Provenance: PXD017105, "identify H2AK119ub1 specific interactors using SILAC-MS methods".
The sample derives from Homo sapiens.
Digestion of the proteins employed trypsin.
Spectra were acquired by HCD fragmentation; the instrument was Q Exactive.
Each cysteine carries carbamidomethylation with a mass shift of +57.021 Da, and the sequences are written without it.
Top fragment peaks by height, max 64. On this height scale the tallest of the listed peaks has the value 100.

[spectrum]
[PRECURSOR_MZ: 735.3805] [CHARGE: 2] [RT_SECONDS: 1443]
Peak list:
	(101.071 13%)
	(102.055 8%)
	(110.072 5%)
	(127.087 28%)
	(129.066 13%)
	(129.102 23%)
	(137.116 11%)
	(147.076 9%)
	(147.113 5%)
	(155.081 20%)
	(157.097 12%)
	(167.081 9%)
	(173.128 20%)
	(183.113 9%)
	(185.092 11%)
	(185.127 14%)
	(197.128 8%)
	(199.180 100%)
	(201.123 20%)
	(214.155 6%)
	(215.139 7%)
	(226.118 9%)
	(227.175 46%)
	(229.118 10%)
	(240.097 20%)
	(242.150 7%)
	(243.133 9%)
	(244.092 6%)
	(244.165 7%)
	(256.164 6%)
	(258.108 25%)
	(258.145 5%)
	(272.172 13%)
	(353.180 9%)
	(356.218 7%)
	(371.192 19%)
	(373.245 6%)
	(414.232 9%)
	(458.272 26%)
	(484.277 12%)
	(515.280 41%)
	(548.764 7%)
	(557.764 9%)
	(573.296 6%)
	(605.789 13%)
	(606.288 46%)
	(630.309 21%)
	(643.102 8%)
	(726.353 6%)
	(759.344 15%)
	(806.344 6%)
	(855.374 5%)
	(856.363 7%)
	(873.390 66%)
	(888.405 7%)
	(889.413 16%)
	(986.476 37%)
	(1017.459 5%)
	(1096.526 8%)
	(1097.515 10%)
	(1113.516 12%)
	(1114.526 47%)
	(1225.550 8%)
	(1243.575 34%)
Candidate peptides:
1. IIEQINEDTGTAR[Label:13C(6)15N(4)]	99%
Mods: a heavy SILAC label on R13 | Elemental formula: C54[13C]6H102N14[15N]4O24 | Calculated mass: 1468.7397 Da | Error: +4.6 ppm | Taxon: Homo sapiens | Observed mass: 1468.746 Da | Order not shown by the fragments: G10-T11
Annotation: y1 = 185.127 | y2 = 256.164 | y4 = 414.232 | y5 = 515.280 | y6 = 630.309 | y7 = 759.344 | y8 = 873.390 | y9 = 986.476 | y10 = 1114.526 | y10(2+) = 557.764 | y11 = 1243.575 | b2 = 227.175 | b3 = 356.218 | b4 = 484.277 | y8-H2O = 855.374 | y8-NH3 = 856.363 | y10-NH3 = 1097.515 | y10-H2O(2+) = 548.764 | y11-H2O = 1225.550 | b10-NH3 = 1096.526 | a2 = 199.180 | int(QI-CO) = 214.155 | int(IE-CO) = 215.139 | int(EQ-H2O) = 240.097 | int(QI) = 242.150 | int(IE) = 243.133 | int(NE) = 244.092 | int(EQ) = 258.108 | int(IEQ-H2O) = 353.180 | int(IEQ) = 371.192 | immonium Q = 101.071 | immonium E = 102.055